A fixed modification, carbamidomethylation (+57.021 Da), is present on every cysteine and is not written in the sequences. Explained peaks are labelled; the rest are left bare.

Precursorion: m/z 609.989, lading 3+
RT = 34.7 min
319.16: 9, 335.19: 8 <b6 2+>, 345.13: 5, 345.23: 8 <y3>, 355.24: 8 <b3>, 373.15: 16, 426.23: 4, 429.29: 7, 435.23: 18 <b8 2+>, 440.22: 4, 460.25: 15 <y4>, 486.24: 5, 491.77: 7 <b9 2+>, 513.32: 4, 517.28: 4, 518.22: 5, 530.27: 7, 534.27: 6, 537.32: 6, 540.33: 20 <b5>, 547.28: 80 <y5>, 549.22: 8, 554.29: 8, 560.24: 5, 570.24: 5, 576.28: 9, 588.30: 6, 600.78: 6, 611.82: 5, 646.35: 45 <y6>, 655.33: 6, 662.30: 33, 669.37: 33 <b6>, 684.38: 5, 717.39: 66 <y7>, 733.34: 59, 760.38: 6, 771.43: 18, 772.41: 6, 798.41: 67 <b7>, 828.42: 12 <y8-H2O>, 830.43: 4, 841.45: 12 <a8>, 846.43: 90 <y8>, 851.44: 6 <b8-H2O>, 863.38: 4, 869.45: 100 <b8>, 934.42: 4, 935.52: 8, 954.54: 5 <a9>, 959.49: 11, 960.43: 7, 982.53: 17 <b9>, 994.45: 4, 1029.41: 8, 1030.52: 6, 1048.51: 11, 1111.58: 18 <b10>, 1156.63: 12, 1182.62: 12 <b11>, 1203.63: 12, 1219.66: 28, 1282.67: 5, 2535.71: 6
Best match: RVVGQEEAIEAVSDAVR - confident, 99%
Mods: none
Molecular formula: C76H130N24O28
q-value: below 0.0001
Measured neutral mass: 1826.945 Da
Order not fixed by the main ion series: R1-V3, G4-Q5, A15-R17

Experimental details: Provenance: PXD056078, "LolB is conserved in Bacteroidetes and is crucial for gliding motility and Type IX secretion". Biological source: Flavobacterium johnsoniae. Proteins were digested with trypsin. The experiment used timsTOF Pro as its mass spectrometer.